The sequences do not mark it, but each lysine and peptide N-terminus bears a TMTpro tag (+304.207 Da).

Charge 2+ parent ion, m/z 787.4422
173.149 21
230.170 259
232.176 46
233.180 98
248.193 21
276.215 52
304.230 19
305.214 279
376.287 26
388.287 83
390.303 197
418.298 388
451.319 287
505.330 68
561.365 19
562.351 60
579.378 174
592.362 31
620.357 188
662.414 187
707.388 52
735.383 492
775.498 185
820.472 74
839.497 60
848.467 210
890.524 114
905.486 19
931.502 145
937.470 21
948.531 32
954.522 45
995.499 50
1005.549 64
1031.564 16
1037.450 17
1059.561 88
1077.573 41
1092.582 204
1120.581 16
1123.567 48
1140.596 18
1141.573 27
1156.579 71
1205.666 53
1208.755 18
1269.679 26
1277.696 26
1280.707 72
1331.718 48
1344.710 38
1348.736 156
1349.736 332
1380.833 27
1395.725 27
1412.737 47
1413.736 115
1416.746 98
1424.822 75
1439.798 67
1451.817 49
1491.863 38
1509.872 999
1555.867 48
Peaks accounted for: [(305.214, "tag ion"), (390.303, "a1+"), (418.298, "b1+"), (451.319, "y1+"), (505.330, "b2+"), (561.365, "y2-H2O+"), (562.351, "y2-NH3+"), (579.378, "y2+"), (592.362, "a3+"), (620.357, "b3+"), (662.414, "y3-CH4SO+"), (707.388, "a4+"), (735.383, "b4+"), (775.498, "y4-CH4SO+"), (820.472, "a5+"), (839.497, "y4+"), (848.467, "b5+"), (890.524, "y5-CH4SO+"), (931.502, "b6-CH4SO+"), (954.522, "y5+"), (995.499, "b6+"), (1005.549, "y6-CH4SO+"), (1059.561, "b7-CH4SO+"), (1092.582, "y7-CH4SO+"), (1123.567, "b7+"), (1156.579, "y7+")]
Call: ISDDLM(ox)QK, confident, 99%
Elemental formula: C55[13C]14H118N12[15N]4O22S | Theoretical neutral mass: 1572.8678 Da | Precursor error: +1.3 ppm | Bonds covered: 7 of 7 | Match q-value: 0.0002 | Species: Mus musculus | Order taken from the database: none

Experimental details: Sample from Mus musculus. Sample conditions: strain: C57BL/6J; genotype: wild type; mixed in run: ages 6, 15, 24 and 30 months. The proteins were cleaved with trypsin. The spectra were recorded on Orbitrap Fusion Lumos.